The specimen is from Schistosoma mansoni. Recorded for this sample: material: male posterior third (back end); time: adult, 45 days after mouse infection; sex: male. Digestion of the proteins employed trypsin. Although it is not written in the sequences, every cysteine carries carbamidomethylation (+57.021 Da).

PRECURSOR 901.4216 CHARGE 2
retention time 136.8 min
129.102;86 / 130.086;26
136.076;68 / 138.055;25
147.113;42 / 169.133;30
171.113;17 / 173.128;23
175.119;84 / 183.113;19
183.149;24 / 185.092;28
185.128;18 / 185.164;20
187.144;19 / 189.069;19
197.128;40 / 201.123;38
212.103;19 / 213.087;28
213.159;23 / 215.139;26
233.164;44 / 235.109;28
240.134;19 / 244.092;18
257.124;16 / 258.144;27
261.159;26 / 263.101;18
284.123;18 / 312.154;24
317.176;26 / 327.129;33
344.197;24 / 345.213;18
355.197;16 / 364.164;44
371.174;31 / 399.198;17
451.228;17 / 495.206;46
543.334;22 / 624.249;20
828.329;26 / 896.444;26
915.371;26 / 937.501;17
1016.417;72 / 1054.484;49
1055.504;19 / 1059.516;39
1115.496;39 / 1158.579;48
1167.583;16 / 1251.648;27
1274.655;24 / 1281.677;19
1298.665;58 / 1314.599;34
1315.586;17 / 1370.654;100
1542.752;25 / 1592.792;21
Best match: MGLSVAQVTSGFEMGCK
Confidence: very high
Modified residues: only the fixed ones
Chemical formula: C75H124N20O25S3
Theoretical neutral mass: 1800.8209 Da
Matched intensity: 28%
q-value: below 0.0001
Protein's organism: Schistosoma mansoni
Precursor neutral mass: 1800.829 Da
Order not fixed by the main ion series: M1-G2, L3-V5, A6-Q7, G11-F12, G15-C16
Fragment matches:
129.102 → y(1)-H2O
130.086 → y(1)-NH3
147.113 → y(1)
189.069 → b(2)
240.134 → int. GLS-H2O
258.144 → int. GLS
364.164 → y(3)
371.174 → b(4)-H2O
495.206 → y(4)
624.249 → y(5)
828.329 → y(7)
915.371 → y(8)
1016.417 → y(9)
1115.496 → y(10)
1314.599 → y(12)
Probable co-eluting peptide: FITAPDVYYETLSQR [z=2] - y(1) 175.119, b(2) 261.159, y(7) 896.444, y(8) 1059.516, y(9) 1158.579, y(11) 1370.654, y(13) 1542.752